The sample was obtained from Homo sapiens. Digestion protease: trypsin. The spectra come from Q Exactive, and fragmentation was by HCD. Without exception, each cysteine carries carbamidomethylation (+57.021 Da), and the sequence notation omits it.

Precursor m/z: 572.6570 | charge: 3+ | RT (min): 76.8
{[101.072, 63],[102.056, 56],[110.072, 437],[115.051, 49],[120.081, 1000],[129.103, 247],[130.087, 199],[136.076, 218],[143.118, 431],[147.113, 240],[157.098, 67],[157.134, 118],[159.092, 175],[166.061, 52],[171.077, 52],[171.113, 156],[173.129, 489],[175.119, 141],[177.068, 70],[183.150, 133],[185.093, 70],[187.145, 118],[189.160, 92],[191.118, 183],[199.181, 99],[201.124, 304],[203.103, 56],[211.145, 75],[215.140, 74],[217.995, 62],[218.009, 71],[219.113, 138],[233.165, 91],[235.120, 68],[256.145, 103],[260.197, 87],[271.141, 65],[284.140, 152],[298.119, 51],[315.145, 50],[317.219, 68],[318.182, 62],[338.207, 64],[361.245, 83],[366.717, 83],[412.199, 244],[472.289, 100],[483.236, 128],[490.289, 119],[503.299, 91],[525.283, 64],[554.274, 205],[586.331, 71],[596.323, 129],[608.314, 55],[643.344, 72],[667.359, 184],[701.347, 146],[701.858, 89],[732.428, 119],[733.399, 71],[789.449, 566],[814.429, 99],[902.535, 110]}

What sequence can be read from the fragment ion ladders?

From precursor m/z 572.6570 and charge 3+, the neutral mass comes to 1714.949 Da.

y ladder, read from the C-terminal end, beginning with water plus a proton (19.018):
y1 147.113: +128.095 = K
y2 260.197: +113.084 = L/I
y3 361.245: +101.048 = T
y4 490.289: +129.044 = E
y ion 732.428: +242.139 = a gap (could be E + L/I, or K + N, in either order)
y ion 789.449: +57.021 = G
y ion 902.535: +113.086 = L/I
Interval from the last y ion to the full peptide (MH+): 813.42 = a gap (residues unknown)

The b series goes from the N-terminus, and its starting value is a proton (1.007):
b2 211.145: +210.138 = a gap (could be L/I + P, in either order)
b4 525.283: +314.138 = a gap (could be Q + W, in either order)
b5 596.323: +71.040 = A
b6 667.359: +71.036 = A
b7 814.429: +147.070 = F

Sequence with mass gaps: <210.138><314.138>AAFLG<242.139>ETLK. L stands for leucine or isoleucine, which have the same mass.

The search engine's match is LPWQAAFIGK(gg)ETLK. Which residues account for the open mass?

Gap 210.138 -> LP (210.137)
Gap 314.138 -> WQ (314.138)
Gap 242.139 -> K(gg) (242.138)
Total: 1714.941 Da calculated, 1714.949 Da from the precursor.

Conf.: near certain, 99%
Marked peaks: 101.072 immonium Q, 102.056 immonium E, 120.081 immonium F, 129.103 y1-H2O+, 130.087 y1-NH3+, 147.113 y1+, 159.092 immonium W, 183.150 a2+, 211.145 b2+, 260.197 y2+, 271.141 int QAA, 318.182 int FIG, 361.245 y3+, 366.717 y5++, 412.199 int PWQ, 483.236 int PWQA, 490.289 y4+, 525.283 b4+, 554.274 int PWQAA, 596.323 b5+, 667.359 b6+, 701.347 int PWQAAF, 732.428 y5+, 789.449 y6+, 814.429 b7+, 902.535 y7+